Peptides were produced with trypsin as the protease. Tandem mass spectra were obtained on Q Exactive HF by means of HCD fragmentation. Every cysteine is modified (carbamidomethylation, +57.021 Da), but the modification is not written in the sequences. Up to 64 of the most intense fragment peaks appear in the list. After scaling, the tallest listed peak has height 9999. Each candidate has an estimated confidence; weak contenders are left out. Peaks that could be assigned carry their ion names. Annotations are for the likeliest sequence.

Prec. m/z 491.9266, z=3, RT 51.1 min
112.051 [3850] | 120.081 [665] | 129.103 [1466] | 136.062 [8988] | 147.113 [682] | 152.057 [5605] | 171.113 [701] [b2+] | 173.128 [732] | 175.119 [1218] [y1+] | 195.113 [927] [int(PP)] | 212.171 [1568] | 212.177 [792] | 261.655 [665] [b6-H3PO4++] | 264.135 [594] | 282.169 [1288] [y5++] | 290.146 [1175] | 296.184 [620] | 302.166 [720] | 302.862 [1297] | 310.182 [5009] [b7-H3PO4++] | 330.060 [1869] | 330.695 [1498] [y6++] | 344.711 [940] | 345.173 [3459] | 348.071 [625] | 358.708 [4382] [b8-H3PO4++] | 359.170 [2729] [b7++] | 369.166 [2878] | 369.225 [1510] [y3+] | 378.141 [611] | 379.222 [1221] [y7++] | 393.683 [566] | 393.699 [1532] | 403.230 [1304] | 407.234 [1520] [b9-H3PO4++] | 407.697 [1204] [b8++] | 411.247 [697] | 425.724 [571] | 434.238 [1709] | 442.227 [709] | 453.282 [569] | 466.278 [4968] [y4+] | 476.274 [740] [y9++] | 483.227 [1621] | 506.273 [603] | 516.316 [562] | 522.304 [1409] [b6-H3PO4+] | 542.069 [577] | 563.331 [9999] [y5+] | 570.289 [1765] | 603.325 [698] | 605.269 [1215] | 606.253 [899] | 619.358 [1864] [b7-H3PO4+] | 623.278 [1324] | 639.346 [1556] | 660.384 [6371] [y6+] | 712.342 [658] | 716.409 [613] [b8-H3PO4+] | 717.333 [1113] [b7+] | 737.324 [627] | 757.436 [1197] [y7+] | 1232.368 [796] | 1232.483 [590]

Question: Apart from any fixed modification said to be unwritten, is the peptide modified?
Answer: Yes. On the peptide: phosphorylation on S5.

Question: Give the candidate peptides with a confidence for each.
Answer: LGGKS[+79.9663]PPPPPPPPR
How sure: 99%

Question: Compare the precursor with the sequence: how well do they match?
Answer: Calculated m/z 491.9253 implies an error of +2.6 ppm.

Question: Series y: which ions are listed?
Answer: y1, y3, y4, y5, y6, y7 and y9.

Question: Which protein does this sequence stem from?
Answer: Sickle tail protein homolog (KIAA1217, Q5T5P2), residues 1040 to 1053.

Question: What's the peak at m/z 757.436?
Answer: m/z 757.436 represents y7+, namely the last 7 residues (PPPPPPR), charge 1+.